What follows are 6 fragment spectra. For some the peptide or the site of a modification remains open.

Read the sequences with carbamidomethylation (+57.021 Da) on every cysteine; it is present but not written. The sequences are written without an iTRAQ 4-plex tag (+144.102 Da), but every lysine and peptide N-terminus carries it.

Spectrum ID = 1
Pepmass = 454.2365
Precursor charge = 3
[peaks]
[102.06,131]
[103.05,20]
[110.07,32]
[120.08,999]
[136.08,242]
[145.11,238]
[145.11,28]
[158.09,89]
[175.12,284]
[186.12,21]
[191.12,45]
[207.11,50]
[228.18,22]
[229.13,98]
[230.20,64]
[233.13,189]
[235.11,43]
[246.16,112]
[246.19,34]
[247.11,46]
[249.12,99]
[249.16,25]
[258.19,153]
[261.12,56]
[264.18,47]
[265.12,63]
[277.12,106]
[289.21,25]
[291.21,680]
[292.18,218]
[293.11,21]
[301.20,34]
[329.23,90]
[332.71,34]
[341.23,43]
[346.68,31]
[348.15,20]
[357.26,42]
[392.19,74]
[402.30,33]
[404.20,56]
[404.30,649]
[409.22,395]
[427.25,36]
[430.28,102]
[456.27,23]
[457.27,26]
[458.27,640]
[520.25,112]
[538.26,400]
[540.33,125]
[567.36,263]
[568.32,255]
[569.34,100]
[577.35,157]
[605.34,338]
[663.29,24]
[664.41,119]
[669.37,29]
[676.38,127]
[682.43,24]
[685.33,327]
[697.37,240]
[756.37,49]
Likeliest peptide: IAEFAFEYAR
Certainty: very high, 99%
Mods: only the fixed ones
Molecular formula: C62[13C]3H93N14[15N]O17
Calculated monoisotopic mass: 1359.6945 Da
Matched intensity: 61%
Backbone bonds with an ion: 9 of 9
Labelled peaks: 102.06 immonium E | 120.08 immonium F | 136.08 immonium Y | 145.11 tag ion | 158.09 y1-NH3 | 175.12 y1 | 207.11 int(YA-CO) | 229.13 y2-NH3 | 230.20 a1 | 235.11 int(YA) | 246.16 y2 | 249.12 int(EF-CO) | 258.19 b1 | 261.12 y4-NH3(2+) | 265.12 int(EY-CO) | 277.12 int(EF) | 293.11 int(EY) | 329.23 b2 | 348.15 int(AEF) | 392.19 y3-NH3 | 409.22 y3 | 430.28 a3 | 458.27 b3 | 520.25 y4-H2O | 538.26 y4 | 577.35 a4 | 605.34 b4 | 676.38 b5 | 685.33 y5 | 756.37 y6

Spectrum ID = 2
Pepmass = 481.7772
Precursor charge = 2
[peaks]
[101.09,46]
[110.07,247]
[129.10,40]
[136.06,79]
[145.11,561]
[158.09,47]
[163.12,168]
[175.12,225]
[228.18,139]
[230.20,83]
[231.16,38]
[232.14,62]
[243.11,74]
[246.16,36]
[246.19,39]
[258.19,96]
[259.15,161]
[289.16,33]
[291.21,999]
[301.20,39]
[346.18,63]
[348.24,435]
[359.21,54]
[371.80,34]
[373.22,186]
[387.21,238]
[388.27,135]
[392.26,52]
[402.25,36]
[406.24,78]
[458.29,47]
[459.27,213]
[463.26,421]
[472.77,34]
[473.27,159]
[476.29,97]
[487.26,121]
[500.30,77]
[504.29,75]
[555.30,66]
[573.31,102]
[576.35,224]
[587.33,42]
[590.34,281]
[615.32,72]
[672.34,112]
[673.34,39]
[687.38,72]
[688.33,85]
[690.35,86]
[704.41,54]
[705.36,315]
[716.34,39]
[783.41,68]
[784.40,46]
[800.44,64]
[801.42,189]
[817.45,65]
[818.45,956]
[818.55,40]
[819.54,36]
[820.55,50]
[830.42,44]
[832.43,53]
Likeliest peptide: DLGGNAK
Certainty: low, 55%
Other contenders: LDGGNAK - very low, 15%; other - very low, 30%
The peaks leave doubt about the order of one residue pair.
Labelled peaks for the first candidate: 145.11 tag ion | 232.14 a1 | 243.11 int(GNA) | 291.21 y1 | 373.22 b2 | 402.25 a3 | 458.29 y3-H2O | 459.27 y3-NH3 | 472.77 precursor-H2O(2+) | 473.27 precursor-NH3(2+) | 476.29 y3 | 487.26 b4 | 573.31 y5-NH3 | 590.34 y5 | 672.34 b6

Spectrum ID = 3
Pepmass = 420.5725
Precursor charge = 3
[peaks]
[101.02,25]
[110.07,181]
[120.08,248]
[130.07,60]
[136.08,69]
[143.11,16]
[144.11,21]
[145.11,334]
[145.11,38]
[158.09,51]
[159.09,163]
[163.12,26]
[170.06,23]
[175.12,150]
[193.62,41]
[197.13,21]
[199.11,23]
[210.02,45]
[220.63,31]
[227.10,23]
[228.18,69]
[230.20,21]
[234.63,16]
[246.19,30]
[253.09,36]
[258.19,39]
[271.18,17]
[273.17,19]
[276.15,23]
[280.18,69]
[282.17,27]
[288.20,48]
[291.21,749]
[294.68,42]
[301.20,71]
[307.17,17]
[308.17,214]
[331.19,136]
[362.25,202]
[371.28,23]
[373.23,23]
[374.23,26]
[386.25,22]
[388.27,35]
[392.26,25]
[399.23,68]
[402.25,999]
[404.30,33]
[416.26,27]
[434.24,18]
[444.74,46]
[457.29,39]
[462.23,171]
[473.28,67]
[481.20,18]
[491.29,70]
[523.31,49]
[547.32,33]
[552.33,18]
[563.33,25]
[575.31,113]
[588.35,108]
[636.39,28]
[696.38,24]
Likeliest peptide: WMIPPEAK
Certainty: very high, 99%
Mods: only the fixed ones
Molecular formula: C54[13C]6H94N12[15N]2O13S
Calculated monoisotopic mass: 1258.6988 Da
Matched intensity: 40%
Backbone bonds with an ion: 7 of 7
Labelled peaks: 145.11 tag ion | 159.09 immonium W | 291.21 y1 | 294.68 y4(2+) | 331.19 b1 | 362.25 y2 | 434.24 a2 | 462.23 b2 | 473.28 y3-H2O | 491.29 y3 | 547.32 a3 | 575.31 b3 | 588.35 y4

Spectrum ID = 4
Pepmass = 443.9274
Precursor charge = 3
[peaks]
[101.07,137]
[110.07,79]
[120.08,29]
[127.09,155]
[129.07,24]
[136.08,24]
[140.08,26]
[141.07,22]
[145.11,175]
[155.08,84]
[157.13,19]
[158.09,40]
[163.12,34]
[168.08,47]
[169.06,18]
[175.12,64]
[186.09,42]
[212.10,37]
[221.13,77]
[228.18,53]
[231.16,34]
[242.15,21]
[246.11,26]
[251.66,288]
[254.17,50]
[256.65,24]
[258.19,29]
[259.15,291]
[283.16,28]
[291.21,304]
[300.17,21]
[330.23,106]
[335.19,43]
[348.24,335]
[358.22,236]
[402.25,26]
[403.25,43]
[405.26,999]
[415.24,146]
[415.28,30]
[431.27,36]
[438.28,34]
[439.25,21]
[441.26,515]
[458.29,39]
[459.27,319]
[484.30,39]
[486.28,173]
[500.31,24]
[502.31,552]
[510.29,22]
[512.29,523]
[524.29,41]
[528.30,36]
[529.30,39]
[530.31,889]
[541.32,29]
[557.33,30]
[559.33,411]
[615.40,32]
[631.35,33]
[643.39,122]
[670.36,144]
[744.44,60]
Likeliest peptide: NVTAIQGPGGK
Certainty: very high, 99%
Mods: only the fixed ones
Molecular formula: C52[13C]6H100N16[15N]2O17
Calculated monoisotopic mass: 1328.7656 Da
Matched intensity: 81%
Backbone bonds with an ion: 10 of 10
Labelled peaks: 101.07 immonium Q | 127.09 int(GP-CO) | 145.11 tag ion | 155.08 int(GP) | 158.09 int(QG-CO) | 186.09 int(QG) | 212.10 int(GPG) | 231.16 a1 | 242.15 int(IQ) | 251.66 y4(2+) | 259.15 b1 | 291.21 y1 | 330.23 a2 | 348.24 y2 | 358.22 b2 | 405.26 y3 | 431.27 a3 | 441.26 b3-H2O | 459.27 b3 | 484.30 y4-H2O | 502.31 y4 | 512.29 b4-H2O | 530.31 b4 | 559.33 y5 | 615.40 a5 | 643.39 b5 | 670.36 y6-NH3

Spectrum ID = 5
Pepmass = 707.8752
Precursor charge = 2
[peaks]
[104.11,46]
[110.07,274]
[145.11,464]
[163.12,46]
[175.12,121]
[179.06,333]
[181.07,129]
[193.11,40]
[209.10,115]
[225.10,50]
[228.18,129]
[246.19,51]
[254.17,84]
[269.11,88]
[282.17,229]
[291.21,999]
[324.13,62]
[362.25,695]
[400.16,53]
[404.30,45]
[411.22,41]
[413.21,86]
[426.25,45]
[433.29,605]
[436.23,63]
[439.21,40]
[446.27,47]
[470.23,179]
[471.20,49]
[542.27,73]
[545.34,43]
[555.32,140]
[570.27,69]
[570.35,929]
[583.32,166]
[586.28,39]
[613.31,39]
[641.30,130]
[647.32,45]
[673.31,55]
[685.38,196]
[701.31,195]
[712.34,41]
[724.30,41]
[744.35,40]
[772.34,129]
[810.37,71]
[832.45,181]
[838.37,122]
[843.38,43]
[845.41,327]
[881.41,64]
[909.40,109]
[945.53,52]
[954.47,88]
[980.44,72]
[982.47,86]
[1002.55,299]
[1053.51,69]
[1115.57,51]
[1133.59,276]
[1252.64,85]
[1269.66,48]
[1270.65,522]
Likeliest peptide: HMGLFDHAAK
Certainty: very high, 99%
Mods: only the fixed ones
Molecular formula: C58[13C]6H99N17[15N]2O15S
Calculated monoisotopic mass: 1413.7431 Da
Matched intensity: 67%
Backbone bonds with an ion: 9 of 9
Labelled peaks: 110.07 immonium H | 145.11 tag ion | 209.10 int(HA) | 254.17 a1 | 282.17 b1 | 291.21 y1 | 324.13 int(DHA) | 362.25 y2 | 400.16 int(FDH) | 413.21 b2 | 433.29 y3 | 470.23 b3 | 471.20 int(FDHA) | 555.32 a4 | 570.35 y4 | 583.32 b4 | 685.38 y5 | 832.45 y6 | 845.41 b6 | 945.53 y7 | 954.47 a7 | 982.47 b7 | 1002.55 y8 | 1053.51 b8 | 1115.57 y9-H2O | 1133.59 y9

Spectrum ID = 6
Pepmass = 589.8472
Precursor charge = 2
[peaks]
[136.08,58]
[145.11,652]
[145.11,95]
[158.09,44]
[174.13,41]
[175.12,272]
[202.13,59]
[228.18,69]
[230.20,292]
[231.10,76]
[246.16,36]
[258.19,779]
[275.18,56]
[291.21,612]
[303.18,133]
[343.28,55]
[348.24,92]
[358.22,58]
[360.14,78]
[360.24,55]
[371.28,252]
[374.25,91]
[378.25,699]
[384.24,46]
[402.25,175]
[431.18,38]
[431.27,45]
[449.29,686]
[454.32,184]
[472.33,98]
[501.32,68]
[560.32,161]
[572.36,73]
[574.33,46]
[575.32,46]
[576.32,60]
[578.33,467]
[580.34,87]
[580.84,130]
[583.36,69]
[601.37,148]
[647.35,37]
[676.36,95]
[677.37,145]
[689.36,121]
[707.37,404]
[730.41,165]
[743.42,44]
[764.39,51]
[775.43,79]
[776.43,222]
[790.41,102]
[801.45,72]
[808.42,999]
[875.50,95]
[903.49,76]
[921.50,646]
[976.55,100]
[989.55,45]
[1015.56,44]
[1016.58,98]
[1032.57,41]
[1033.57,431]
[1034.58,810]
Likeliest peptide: LITEEASK
Certainty: very high, 99%
Mods: only the fixed ones
Molecular formula: C46[13C]6H91N11[15N]2O17
Calculated monoisotopic mass: 1177.6798 Da
Matched intensity: 67%
Backbone bonds with an ion: 7 of 7
Labelled peaks: 145.11 tag ion | 230.20 a1 | 231.10 int(TE) | 258.19 b1 | 291.21 y1 | 343.28 a2 | 360.14 int(TEE) | 360.24 y2-H2O | 371.28 b2 | 378.25 y2 | 431.18 int(TEEA) | 431.27 y3-H2O | 449.29 y3 | 454.32 b3-H2O | 472.33 b3 | 560.32 y4-H2O | 578.33 y4 | 580.84 precursor-H2O(2+) | 583.36 b4-H2O | 601.37 b4 | 689.36 y5-H2O | 707.37 y5 | 730.41 b5 | 790.41 y6-H2O | 801.45 b6 | 808.42 y6 | 903.49 y7-H2O | 921.50 y7

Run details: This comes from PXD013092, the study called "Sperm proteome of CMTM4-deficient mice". Organism(s): Mus musculus. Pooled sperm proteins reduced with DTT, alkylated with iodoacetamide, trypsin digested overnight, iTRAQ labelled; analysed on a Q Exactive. Proteins were digested with trypsin. Instrument for these spectra: Q Exactive.